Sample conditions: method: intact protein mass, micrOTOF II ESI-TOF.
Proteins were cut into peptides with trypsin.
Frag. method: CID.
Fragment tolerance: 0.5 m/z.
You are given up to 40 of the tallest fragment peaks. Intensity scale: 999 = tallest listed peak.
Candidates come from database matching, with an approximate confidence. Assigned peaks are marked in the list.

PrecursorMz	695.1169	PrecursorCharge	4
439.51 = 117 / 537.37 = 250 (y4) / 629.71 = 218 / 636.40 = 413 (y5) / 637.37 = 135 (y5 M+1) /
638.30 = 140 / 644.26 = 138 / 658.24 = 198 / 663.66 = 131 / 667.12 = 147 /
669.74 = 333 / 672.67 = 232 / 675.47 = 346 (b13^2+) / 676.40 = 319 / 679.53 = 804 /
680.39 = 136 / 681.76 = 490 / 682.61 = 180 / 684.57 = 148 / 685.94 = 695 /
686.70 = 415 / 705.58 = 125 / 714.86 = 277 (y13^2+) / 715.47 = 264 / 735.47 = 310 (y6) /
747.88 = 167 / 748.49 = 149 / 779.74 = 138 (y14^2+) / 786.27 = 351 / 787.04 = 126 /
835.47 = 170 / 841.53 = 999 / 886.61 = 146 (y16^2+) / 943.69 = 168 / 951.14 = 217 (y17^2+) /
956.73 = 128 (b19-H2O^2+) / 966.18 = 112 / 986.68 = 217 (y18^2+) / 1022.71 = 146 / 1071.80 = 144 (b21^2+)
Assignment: AGKPLLIIAEDVEGEALATLVVNTM(ox)R, carrying a calcium ion in place of two protons (+37.947 Da) at an undetermined site, 0.40
Precursor neutral mass: 2776.438 Da